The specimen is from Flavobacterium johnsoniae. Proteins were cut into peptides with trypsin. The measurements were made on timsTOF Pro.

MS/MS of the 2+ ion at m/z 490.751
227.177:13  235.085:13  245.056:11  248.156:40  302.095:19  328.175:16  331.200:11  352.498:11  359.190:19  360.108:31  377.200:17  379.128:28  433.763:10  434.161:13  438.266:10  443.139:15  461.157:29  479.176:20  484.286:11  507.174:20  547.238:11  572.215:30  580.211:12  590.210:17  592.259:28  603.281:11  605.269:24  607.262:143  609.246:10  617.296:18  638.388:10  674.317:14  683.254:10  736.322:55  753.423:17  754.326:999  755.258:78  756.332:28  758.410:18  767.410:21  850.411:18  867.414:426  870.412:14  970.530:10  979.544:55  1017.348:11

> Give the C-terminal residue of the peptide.
K (lysine).

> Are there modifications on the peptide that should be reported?
No.

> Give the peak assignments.
248.156	y2
377.200	y3
607.262	y5
754.326	y6
867.414	y7
227.177	b2
359.190	y3-H2O
736.322	y6-H2O
360.108	DDE internal
507.174	FDDE internal

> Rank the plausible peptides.
ILFDDETK 98%

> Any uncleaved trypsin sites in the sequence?
There are none.

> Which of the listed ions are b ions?
b2.

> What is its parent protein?
Cytochrome oxidase maturation protein, cbb3-type (SAMN05444388_105280, A0A1M7BFC0), residues 41 to 48.

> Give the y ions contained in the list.
y2, y3, y5, y6 and y7.